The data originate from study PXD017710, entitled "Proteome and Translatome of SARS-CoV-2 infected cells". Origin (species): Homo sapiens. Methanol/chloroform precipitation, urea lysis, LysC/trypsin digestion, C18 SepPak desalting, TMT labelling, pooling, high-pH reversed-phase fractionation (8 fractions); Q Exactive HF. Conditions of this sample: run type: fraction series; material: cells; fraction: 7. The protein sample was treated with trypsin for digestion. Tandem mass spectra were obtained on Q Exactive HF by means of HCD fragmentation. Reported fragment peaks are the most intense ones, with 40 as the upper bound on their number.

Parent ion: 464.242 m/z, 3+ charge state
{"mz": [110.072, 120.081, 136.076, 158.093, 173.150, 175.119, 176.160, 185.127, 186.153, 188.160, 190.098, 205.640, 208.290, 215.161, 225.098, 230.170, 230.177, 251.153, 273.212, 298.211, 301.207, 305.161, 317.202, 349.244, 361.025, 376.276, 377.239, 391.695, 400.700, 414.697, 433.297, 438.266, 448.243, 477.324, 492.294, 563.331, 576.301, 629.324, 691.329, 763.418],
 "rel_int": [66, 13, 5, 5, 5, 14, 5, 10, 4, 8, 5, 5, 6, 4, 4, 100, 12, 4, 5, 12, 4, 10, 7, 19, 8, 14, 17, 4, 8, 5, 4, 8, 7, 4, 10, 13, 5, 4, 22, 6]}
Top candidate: (+229.16)-SMQN(+0.98)HAAVFR
Assignment confidence: confident
Lower-ranked matches: -
PTMs: a TMT 6/10/11-plex tag on the N-terminus and deamidation on N4 | Molecular formula: C57[13C]4H96N17[15N]O17S | Calculated monoisotopic mass: 1389.7026 Da | Explained intensity: 59% | Bonds covered: 7 of 9 | Protein match: Succinate dehydrogenase [ubiquinone] flavoprotein subunit, mitochondrial (SDHA, P31040) | Neutral mass: 1389.704 Da | Stretches of unproven order: A7-F9
What each peak is: tag ion (230.17), Imm-H (110.07), b4 (691.33), y1 (175.12), Imm-F (120.08), y5 (563.33), y4 (492.29), y2-17 (305.16), b2 (448.24), b1 (317.20), y1-17 (158.09), b3 (576.30), b5^2 (414.70)